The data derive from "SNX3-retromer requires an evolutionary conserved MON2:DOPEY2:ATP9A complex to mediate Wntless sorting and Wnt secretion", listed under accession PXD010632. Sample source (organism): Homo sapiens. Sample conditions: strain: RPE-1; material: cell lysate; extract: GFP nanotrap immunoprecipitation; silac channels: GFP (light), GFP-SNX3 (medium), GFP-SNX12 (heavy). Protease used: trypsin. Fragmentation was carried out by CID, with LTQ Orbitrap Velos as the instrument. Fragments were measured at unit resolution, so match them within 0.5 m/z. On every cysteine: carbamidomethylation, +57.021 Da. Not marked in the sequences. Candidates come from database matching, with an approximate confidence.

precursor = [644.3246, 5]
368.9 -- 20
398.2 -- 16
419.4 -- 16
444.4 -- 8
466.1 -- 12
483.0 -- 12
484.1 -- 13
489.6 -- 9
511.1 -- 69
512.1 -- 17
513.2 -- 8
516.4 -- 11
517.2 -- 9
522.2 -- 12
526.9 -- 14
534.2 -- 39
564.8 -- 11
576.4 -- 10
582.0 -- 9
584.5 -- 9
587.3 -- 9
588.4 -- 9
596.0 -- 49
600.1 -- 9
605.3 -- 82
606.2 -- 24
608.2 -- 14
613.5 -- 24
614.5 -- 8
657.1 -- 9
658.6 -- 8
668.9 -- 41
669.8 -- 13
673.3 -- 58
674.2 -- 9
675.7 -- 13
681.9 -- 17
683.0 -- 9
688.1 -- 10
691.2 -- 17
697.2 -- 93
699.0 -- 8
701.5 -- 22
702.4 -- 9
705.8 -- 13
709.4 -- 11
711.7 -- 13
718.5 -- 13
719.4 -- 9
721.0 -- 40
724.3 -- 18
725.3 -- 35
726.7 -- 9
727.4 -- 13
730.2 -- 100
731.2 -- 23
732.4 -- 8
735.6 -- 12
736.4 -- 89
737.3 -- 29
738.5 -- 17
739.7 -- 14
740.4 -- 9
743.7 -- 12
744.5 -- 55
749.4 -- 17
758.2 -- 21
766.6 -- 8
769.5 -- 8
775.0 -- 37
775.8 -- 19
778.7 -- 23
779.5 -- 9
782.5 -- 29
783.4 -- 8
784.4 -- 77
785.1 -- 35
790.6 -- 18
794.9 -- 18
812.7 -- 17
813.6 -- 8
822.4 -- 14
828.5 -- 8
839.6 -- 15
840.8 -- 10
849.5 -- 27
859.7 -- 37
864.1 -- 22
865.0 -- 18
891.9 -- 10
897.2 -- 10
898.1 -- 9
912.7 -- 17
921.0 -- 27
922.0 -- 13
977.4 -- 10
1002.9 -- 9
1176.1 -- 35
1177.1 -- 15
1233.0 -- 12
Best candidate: EDGNILGHK[+8.0142]LEYNYNSHNVYIMADK[+8.0142]QK[+8.0142] (0.99)
Calculated monoisotopic mass: 3216.5724 Da
Precursor error: +4.4 ppm
Bonds covered: 11 of 26
Observed mass: 3216.587 Da
Order taken from the database: E1-L6, G7-E11, S16-Y20, K25-K27
Peak identities:
- y3+, 419.4
- y4+, 534.2
- y5+, 605.3
- y6+, 736.4
- y7+, 849.5
- y12++, 725.3
- y13++, 782.5
- y14++, 864.1
- y15++, 921.0
- y16+++, 668.9
- y21+++, 859.7
- b5-H2O+, 511.1
- b20-H2O++, 1176.1
- b5-H2O+ iso1, 512.1
- y5+ iso1, 606.2
- y6+ iso1, 737.3